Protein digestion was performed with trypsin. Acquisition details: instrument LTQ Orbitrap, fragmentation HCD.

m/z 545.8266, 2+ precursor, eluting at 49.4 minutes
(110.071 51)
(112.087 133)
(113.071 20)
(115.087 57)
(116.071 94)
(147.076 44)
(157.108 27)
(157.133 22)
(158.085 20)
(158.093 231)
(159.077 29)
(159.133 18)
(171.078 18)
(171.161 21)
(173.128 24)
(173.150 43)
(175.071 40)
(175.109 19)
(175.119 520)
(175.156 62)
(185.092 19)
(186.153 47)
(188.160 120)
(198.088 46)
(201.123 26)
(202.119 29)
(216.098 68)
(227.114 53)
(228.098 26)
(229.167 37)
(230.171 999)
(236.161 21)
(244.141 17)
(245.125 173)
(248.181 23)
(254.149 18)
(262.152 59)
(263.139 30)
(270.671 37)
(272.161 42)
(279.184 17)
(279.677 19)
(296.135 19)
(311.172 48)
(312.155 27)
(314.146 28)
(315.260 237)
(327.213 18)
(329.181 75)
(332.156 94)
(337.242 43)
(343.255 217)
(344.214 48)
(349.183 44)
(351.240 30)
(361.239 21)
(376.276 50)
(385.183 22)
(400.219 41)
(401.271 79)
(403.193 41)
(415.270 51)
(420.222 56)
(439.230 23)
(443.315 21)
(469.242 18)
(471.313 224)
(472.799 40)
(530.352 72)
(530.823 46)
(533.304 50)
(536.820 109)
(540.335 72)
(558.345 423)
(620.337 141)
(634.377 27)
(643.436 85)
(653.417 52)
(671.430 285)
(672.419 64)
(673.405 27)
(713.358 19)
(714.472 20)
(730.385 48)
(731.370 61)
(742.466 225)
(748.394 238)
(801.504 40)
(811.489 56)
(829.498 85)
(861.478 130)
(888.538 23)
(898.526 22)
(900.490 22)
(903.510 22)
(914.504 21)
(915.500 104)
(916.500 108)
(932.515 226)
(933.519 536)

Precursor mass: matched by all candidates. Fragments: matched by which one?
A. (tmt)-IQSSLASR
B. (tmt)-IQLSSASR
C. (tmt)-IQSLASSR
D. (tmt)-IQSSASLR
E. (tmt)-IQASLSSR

C. How many b and y ions does each candidate match? 9 for A, 9 for B, 13 for C, 7 for D and 9 for E.

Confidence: 99%
Ion assignments: 175.119 y(1); 262.152 y(2); 349.183 y(3); 420.222 y(4); 533.304 y(5); 620.337 y(6); 748.394 y(7); 343.255 b(1); 471.313 b(2); 558.345 b(3); 671.430 b(4); 742.466 b(5); 829.498 b(6); 157.108 y(1)-H2O; 158.093 y(1)-NH3; 244.141 y(2)-H2O; 245.125 y(2)-NH3; 332.156 y(3)-NH3; 403.193 y(4)-NH3; 730.385 y(7)-H2O; 731.370 y(7)-NH3; 540.335 b(3)-H2O; 653.417 b(4)-H2O; 811.489 b(6)-H2O; 898.526 b(7)-H2O; 315.260 a(1); 443.315 a(2); 530.352 a(3); 643.436 a(4); 714.472 a(5); 801.504 a(6); 536.820 prec-H2O 2+; 147.076 int(SS-CO); 159.077 int(AS); 173.128 int(SL-CO); 175.071 int(SS); 198.088 int(QS-H2O); 201.123 int(SL); 216.098 int(QS); 254.149 int(SLA-H2O); 272.161 int(SLA); 311.172 int(QSL-H2O); 329.181 int(QSL); 400.219 int(QSLA); 112.087 Imm-R-NH3; 230.171 cleaved tag